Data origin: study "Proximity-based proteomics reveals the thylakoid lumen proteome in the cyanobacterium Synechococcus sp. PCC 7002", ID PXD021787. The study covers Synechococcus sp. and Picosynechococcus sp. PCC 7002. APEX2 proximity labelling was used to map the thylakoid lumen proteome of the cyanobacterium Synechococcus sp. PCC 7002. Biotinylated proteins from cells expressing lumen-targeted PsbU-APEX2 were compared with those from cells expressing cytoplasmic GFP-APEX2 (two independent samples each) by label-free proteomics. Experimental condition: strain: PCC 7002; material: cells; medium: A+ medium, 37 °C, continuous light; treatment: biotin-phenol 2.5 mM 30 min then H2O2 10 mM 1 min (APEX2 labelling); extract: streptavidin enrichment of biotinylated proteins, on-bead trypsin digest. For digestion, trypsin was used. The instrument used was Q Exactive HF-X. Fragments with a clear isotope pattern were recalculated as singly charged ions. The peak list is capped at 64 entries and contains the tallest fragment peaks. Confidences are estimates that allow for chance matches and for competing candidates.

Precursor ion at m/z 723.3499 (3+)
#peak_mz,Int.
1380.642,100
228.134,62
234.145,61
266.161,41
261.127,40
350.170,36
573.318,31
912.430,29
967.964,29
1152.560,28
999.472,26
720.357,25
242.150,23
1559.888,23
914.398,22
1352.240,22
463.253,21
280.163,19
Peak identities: 228.134 = b(3) | 234.145 = y(2) | 242.150 = int. AGL | 573.318 = y(5) | 720.357 = y(6) | 967.964 = b(17) 2+ | 999.472 = y(17) 2+
Assignment: VAGLM(ox)NAFRVEEDM(ox)PIESK
Certainty: 90%
Monoisotopic mass: 2167.0289 Da
Mass error: -0.5 ppm
Share of listed intensity explained: 40%
Order taken from the database: V1-A2, L4-D13, P15-E17, S18-K19